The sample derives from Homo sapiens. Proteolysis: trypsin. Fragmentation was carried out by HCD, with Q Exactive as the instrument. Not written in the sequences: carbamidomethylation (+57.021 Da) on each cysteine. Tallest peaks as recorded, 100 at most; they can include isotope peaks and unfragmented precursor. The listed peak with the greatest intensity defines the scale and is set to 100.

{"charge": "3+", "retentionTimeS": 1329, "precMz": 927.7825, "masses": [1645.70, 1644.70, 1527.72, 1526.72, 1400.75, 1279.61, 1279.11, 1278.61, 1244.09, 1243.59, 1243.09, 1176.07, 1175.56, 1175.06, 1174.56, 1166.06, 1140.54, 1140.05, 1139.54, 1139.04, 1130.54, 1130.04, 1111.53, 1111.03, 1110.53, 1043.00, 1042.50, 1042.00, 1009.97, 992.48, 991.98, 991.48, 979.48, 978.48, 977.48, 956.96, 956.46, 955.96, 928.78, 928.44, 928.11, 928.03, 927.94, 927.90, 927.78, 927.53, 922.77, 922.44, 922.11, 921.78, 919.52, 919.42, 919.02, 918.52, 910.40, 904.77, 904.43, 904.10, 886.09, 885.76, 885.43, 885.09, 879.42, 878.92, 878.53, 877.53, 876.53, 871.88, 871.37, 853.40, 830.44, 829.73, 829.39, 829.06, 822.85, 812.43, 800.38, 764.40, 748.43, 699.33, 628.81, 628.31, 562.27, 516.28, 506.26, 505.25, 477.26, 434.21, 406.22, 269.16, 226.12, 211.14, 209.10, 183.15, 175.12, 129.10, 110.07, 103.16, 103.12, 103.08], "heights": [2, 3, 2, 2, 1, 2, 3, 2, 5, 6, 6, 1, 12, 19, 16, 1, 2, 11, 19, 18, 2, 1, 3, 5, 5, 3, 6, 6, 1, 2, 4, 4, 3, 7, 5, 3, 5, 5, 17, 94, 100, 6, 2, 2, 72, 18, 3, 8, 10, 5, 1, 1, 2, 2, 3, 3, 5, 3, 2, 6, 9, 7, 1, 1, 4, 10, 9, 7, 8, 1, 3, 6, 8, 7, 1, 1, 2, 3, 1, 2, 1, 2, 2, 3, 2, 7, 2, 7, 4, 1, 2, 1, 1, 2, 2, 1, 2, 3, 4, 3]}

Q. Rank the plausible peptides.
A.
1. AGPAHAGHTAPMRPSYSAQEGLAGYQR - 99%

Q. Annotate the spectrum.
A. 175.12 y1 | 764.40 y7 | 1526.72 y14 | 955.96 y17^2 | 991.48 y18^2 | 1042.00 y19^2 | 1110.53 y20^2 | 1139.04 y21^2 | 1174.56 y22^2 | 1243.09 y23^2 | 1278.61 y24^2 | 885.09 y25^3 | 904.10 y26^3 | 226.12 b3 | 434.21 b5 | 505.25 b6 | 562.27 b7 | 699.33 b8 | 800.38 b9 | 628.31 b13^2 | 1130.04 b23^2 | 1166.06 y22-17^2 | 853.40 b10-18 | 406.22 a5 | 477.26 a6 | 921.78 parent-18^3 | 922.11 parent-17^3 | 927.78 parent^3 | 209.10 internal AH | 110.07 H immonium | 506.26 b6 13C | 628.81 b13^2 13C | 885.43 y25^3 13C | 885.76 y25^3 13C2 | 886.09 y25^3 13C3 | 904.43 y26^3 13C | 904.77 y26^3 13C2 | 922.44 parent-17^3 13C | 922.77 parent-17^3 13C2 | 956.46 y17^2 13C | 956.96 y17^2 13C2 | 991.98 y18^2 13C | 992.48 y18^2 13C2 | 1042.50 y19^2 13C | 1043.00 y19^2 13C2 | 1111.03 y20^2 13C | 1111.53 y20^2 13C2 | 1130.54 b23^2 13C | 1139.54 y21^2 13C | 1140.05 y21^2 13C2 | 1140.54 y21^2 13C3 | 1175.06 y22^2 13C | 1175.56 y22^2 13C2 | 1176.07 y22^2 13C3 | 1243.59 y23^2 13C | 1244.09 y23^2 13C2 | 1279.11 y24^2 13C | 1279.61 y24^2 13C2 | 1527.72 y14 13C